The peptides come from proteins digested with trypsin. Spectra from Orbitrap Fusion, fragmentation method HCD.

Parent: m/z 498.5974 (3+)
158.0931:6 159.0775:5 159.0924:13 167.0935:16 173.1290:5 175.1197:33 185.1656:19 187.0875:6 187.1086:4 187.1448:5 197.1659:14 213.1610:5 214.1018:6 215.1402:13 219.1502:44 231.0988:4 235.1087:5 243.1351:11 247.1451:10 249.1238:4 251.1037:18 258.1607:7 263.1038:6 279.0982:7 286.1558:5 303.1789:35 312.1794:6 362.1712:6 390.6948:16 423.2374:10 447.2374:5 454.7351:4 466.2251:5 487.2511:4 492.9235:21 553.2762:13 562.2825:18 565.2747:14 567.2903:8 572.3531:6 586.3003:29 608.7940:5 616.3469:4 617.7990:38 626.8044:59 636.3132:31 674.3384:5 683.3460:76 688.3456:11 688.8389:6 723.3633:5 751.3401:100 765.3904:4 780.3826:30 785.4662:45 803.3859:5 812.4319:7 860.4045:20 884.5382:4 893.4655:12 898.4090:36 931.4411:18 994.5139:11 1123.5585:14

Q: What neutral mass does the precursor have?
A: Neutral mass = 3 × (m/z − 1.00728) = 1492.770 Da.

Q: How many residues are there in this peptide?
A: 11 residues.

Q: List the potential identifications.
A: KLEETLH(cam)YTFR, 90%

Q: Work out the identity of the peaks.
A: 158.0931 = y1-NH3+; 175.1197 = y1+; 390.6948 = y5++; 423.2374 = y3+; 447.2374 = y6++; 492.9235 = p-NH3+++; 553.2762 = y8-H2O++; 562.2825 = y8++; 586.3003 = y4+; 617.7990 = y9-H2O++; 626.8044 = y9++; 674.3384 = y10-H2O++; 683.3460 = y10++; 780.3826 = y5+; 893.4655 = y6+; 994.5139 = y7+; 1123.5585 = y8+

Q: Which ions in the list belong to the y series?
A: y1, y3, y4, y5, y6, y7, y8, y9 and y10.

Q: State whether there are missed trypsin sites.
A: The enzyme failed to cut after K1, giving a count of 1.

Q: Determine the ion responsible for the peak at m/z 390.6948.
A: At m/z 390.6948: y5++, corresponding to the last 5 residues (HYTFR), charge 2+.